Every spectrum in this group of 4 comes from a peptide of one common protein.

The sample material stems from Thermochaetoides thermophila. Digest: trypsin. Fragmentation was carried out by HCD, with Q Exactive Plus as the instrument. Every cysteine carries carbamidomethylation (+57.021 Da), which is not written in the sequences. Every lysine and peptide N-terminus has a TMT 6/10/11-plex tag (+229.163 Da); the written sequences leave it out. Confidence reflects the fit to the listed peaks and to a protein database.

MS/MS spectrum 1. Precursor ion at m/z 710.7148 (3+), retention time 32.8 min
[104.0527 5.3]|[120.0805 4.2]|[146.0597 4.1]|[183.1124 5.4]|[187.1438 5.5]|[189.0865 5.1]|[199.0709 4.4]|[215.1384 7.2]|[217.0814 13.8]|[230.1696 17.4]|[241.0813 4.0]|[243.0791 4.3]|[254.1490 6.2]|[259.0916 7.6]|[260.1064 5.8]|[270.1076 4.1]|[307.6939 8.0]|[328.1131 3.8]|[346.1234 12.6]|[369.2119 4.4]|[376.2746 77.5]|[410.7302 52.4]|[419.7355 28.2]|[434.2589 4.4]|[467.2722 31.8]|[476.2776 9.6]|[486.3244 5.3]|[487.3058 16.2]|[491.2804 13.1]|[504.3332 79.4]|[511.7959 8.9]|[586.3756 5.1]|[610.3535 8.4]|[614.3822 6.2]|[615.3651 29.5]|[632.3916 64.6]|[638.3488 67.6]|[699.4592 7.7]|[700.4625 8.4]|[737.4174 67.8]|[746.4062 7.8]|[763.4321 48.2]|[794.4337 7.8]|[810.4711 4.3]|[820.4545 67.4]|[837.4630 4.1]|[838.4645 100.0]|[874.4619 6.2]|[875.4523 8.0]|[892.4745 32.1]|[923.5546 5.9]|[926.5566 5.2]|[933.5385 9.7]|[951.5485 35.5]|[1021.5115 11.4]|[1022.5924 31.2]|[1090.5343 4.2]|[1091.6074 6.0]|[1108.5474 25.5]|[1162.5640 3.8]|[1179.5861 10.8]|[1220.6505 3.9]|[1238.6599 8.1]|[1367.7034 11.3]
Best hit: GFGFVTLASEEMQQK 0.99
Ions assigned:
104.0527: M immonium
120.0805: F immonium
187.1438: int. TL-CO
189.0865: int. SE-CO
199.0709: int. SE-H2O
215.1384: int. TL
217.0814: int. SE
230.1696: whole tag
241.0813: int. EE-H2O
259.0916: int. EE
260.1064: int. MQ
328.1131: int. SEE-H2O
346.1234: int. SEE
376.2746: y1
434.2589: b2
486.3244: y2-H2O
487.3058: y2-NH3
491.2804: b3
504.3332: y2
610.3535: a4
614.3822: y3-H2O
615.3651: y3-NH3
632.3916: y3
638.3488: b4
737.4174: b5
746.4062: y4-NH3
763.4321: y4
810.4711: a6
820.4545: b6-H2O
838.4645: b6
874.4619: y5-H2O
875.4523: y5-NH3
892.4745: y5
923.5546: a7
933.5385: b7-H2O
951.5485: b7
1021.5115: y6
1022.5924: b8
1090.5343: y7-H2O
1091.6074: b9-H2O
1108.5474: y7
1162.5640: y8-NH3
1179.5861: y8
1220.6505: b10-H2O
1238.6599: b10
1367.7034: b11

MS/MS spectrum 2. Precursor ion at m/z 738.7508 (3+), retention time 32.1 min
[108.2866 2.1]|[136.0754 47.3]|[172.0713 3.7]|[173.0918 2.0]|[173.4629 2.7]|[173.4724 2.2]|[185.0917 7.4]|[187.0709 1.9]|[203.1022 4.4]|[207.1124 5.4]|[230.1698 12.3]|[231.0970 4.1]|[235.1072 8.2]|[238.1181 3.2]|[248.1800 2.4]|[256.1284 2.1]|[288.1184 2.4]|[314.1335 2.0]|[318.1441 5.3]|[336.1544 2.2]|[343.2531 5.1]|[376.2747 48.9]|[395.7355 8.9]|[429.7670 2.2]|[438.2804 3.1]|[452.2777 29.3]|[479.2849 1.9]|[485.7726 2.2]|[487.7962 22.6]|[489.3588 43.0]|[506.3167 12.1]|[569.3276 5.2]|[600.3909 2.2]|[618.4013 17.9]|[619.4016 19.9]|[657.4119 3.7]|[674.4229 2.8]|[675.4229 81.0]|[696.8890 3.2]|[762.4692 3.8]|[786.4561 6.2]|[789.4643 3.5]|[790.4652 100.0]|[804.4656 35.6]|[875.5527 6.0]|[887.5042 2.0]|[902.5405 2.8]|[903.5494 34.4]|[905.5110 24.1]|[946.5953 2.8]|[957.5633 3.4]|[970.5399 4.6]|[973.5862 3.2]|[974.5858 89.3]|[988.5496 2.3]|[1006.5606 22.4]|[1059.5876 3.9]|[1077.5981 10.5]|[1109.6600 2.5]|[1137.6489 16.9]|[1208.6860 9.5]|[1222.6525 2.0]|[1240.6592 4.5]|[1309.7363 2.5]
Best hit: LYIGNLAYATTEGELK 0.99
Ions assigned:
136.0754: Y immonium
172.0713: int. GN
173.0918: int. AT
185.0917: int. TT-H2O
187.0709: int. EG
203.1022: int. TT
207.1124: int. AY-CO
230.1698: whole tag
231.0970: int. TE
235.1072: int. AY
288.1184: int. TEG
318.1441: int. YAT-H2O
336.1544: int. YAT
343.2531: b1
376.2747: y1
489.3588: y2
506.3167: b2
600.3909: y3-H2O
618.4013: y3
619.4016: b3
657.4119: y4-H2O
675.4229: y4
762.4692: a5
786.4561: y5-H2O
790.4652: b5
804.4656: y5
875.5527: a6
887.5042: y6-H2O
903.5494: b6
905.5110: y6
946.5953: a7
957.5633: b7-NH3
974.5858: b7
988.5496: y7-H2O
1006.5606: y7
1059.5876: y8-H2O
1077.5981: y8
1109.6600: a8
1137.6489: b8
1208.6860: b9
1222.6525: y9-H2O
1240.6592: y9
1309.7363: b10

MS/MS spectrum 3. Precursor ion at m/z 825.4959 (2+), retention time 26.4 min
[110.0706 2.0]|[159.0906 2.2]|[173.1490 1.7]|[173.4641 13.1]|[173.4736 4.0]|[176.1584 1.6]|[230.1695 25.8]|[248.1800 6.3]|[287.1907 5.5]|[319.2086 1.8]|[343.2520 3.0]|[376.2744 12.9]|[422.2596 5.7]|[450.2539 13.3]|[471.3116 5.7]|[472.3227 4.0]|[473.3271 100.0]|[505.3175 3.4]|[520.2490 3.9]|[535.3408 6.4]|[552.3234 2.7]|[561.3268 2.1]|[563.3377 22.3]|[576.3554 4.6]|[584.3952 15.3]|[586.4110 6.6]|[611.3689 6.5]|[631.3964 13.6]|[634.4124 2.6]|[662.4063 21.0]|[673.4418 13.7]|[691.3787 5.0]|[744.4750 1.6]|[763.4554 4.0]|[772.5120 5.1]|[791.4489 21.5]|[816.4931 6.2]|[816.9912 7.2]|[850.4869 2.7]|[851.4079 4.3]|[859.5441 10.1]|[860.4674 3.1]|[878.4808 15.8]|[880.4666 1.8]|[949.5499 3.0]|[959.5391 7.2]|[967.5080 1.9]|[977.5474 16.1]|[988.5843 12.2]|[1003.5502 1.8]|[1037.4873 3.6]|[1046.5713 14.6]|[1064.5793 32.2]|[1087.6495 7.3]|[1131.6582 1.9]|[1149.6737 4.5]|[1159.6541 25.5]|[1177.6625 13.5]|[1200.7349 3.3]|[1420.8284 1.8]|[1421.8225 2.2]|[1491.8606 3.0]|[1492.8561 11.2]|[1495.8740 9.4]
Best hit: GYLVESVSIPK 0.99
Ions assigned:
230.1695: whole tag
287.1907: b1
376.2744: y1
422.2596: a2
450.2539: b2
473.3271: y2
535.3408: a3
563.3377: b3
586.4110: y3
634.4124: a4
662.4063: b4
673.4418: y4
763.4554: a5
772.5120: y5
791.4489: b5
816.4931: precursor-H2O++
816.9912: precursor-H2O++ 13C
850.4869: a6
859.5441: y6
860.4674: b6-H2O
878.4808: b6
949.5499: a7
959.5391: b7-H2O
977.5474: b7
988.5843: y7
1046.5713: b8-H2O
1064.5793: b8
1087.6495: y8
1149.6737: a9
1159.6541: b9-H2O
1177.6625: b9
1200.7349: y9

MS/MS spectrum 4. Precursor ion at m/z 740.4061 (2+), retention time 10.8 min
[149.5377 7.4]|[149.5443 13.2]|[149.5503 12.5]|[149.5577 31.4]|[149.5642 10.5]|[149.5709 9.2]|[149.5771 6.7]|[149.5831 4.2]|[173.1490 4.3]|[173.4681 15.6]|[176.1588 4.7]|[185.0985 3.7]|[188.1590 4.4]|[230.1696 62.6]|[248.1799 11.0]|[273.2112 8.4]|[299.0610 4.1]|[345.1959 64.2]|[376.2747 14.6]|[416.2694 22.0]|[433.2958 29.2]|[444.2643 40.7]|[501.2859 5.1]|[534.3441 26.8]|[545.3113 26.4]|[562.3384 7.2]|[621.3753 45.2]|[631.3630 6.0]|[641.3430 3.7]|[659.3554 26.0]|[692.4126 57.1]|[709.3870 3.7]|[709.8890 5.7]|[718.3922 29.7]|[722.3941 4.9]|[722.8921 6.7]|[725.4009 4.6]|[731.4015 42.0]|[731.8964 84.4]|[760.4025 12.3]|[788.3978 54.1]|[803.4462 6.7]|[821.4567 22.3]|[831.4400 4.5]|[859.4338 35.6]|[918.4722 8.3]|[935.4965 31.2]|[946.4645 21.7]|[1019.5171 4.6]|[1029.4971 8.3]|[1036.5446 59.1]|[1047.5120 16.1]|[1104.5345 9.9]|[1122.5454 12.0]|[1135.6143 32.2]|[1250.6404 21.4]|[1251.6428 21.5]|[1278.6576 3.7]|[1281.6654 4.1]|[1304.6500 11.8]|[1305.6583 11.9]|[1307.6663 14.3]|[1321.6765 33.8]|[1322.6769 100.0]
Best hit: DVTNEASTGK 0.99
Ions assigned:
230.1696: whole tag
345.1959: b1
376.2747: y1
416.2694: a2
433.2958: y2
444.2643: b2
534.3441: y3
545.3113: b3
621.3753: y4
631.3630: a4
641.3430: b4-H2O
659.3554: b4
692.4126: y5
731.4015: precursor-H2O++
731.8964: precursor-NH3++
760.4025: a5
788.3978: b5
803.4462: y6-H2O
821.4567: y6
831.4400: a6
859.4338: b6
918.4722: y7-NH3
935.4965: y7
946.4645: b7
1019.5171: y8-NH3
1029.4971: b8-H2O
1036.5446: y8
1047.5120: b8
1104.5345: b9
1135.6143: y9

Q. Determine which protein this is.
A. RRM domain-containing protein (CTHT_0034440, G0S6C7, Chaetomium thermophilum).

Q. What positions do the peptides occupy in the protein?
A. LYIGNLAYATTEGELK (55-70), GYLVESVSIPK (75-85), DVTNEASTGK (204-213), GFGFVTLASEEMQQK (296-310).

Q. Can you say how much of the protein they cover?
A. The coverage comes to 52 of 369 residues, or 14%.